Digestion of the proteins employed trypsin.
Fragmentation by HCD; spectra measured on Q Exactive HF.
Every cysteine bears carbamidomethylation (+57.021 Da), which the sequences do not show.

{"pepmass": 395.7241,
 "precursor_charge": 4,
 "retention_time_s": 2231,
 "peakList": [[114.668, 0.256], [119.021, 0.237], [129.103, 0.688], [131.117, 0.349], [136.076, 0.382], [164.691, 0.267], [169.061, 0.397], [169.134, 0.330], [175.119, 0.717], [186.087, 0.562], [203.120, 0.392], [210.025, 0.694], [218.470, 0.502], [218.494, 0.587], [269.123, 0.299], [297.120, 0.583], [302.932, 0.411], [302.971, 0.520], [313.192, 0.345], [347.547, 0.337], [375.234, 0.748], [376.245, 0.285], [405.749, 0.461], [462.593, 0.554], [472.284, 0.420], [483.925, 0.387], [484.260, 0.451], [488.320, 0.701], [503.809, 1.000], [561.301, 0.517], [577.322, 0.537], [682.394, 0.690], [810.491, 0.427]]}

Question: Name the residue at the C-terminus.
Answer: That is arginine (R).

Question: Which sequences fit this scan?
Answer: LQGQM[+15.9949]PVKGHISIR (99%)

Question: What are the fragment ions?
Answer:
| m/z | ion |
|---|---|
| 503.809 | y9++ |
| 375.234 | y3+ |
| 175.119 | y1+ |
| 488.320 | y4+ |
| 682.394 | y6+ |
| 577.322 | y10++ |
| 405.749 | y7++ |
| 810.491 | y7+ |
| 313.192 | y5++ |

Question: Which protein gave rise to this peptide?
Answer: Histone acetyltransferase KAT6A (KAT6A, Q92794), residues 1845 to 1858.

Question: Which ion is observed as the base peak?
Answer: Assignment for m/z 503.809: y9++, i.e. the last 9 residues (PVKGHISIR), charge 2+.

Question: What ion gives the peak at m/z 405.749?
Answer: The signal at m/z 405.749 is annotated y7++: the last 7 residues (KGHISIR), charge 2+.

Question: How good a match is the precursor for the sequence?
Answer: The error is +0.5 ppm relative to the theoretical m/z of 395.7239.